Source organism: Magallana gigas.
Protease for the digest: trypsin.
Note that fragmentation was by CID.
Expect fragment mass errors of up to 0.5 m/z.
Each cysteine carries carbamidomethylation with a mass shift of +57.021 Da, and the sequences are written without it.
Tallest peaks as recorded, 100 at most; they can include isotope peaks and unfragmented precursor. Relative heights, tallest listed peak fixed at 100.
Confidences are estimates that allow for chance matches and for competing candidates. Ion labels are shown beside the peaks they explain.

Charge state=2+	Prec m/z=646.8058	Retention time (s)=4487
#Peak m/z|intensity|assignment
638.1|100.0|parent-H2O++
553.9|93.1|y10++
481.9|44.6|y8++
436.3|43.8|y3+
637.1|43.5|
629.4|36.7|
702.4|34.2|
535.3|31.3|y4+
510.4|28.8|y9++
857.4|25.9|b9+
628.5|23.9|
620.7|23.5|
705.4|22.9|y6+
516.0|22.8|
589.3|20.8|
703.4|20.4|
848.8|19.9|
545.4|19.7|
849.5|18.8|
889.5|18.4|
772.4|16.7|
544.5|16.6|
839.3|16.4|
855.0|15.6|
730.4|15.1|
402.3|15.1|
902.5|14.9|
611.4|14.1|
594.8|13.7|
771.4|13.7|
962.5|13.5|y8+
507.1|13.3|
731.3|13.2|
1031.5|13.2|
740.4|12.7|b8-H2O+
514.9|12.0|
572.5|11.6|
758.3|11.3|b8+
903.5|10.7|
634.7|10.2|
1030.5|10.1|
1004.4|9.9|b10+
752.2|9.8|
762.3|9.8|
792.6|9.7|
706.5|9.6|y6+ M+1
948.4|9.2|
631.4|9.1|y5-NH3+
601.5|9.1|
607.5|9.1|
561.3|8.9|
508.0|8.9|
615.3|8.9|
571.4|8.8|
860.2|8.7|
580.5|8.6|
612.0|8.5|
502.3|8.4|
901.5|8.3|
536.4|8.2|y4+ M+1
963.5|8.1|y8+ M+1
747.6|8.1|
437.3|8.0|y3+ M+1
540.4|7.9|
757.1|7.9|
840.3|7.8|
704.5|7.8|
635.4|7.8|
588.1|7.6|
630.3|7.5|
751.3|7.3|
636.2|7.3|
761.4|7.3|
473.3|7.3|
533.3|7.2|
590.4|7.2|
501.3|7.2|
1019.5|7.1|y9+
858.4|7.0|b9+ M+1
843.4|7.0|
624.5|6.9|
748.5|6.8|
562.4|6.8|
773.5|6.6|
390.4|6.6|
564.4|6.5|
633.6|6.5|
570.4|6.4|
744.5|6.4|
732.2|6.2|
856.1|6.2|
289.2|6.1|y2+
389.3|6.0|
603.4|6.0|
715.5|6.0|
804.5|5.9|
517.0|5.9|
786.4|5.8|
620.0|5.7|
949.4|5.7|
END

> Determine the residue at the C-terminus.
R, arginine.

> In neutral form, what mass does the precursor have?
(m/z − 1.00728) × 2 = 1291.597 Da.

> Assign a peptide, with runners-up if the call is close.
* GESGPCGLVFNR 99%